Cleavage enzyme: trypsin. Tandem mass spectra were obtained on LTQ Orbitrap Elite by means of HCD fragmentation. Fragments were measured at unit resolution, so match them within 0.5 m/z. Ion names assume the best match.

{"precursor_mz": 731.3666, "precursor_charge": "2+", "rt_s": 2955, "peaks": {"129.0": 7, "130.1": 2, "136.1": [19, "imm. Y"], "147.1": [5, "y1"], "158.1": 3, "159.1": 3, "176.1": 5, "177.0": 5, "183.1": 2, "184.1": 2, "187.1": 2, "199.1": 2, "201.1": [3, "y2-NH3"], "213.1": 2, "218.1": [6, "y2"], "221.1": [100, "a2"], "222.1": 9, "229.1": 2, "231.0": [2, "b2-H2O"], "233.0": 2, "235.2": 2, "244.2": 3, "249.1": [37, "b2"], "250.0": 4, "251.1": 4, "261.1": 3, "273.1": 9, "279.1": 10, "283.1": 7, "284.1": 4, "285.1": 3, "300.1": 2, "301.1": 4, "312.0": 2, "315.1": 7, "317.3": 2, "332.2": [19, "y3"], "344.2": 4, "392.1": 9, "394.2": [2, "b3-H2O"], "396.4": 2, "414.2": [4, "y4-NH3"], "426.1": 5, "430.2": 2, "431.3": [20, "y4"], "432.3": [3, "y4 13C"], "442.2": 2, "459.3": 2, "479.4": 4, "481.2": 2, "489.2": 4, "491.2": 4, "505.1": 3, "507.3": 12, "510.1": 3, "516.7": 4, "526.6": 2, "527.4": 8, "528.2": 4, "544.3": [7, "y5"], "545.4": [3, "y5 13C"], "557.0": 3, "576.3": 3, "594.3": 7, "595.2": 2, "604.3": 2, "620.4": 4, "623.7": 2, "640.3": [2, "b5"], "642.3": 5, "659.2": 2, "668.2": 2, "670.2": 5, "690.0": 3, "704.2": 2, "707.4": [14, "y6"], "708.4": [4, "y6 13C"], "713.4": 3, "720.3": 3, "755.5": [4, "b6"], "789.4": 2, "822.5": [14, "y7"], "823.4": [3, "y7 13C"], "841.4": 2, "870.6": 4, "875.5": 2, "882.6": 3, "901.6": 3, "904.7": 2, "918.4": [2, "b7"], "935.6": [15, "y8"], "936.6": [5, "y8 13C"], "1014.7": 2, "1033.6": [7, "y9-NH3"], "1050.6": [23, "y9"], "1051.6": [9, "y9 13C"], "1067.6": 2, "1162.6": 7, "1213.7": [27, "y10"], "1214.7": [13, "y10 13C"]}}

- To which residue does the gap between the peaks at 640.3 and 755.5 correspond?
  The two peaks differ by 115.2; this matches aspartate (D), residue mass 115.0.

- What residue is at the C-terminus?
  Lysine, K.

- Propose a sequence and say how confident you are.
  TFYDLDYIVNAK
Confidence: 99%

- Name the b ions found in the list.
  b2, b5, b6 and b7.

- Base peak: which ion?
  For m/z 221.1, the assignment is a2: the first 2 residues (TF), charge 1+, minus CO.

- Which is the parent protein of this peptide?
  NAD-dependent protein deacetylase (cobB, B8I377, Ruminiclostridium cellulolyticum), residues 134 to 145.

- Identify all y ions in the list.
  y1, y2, y3, y4, y5, y6, y7, y8, y9 and y10.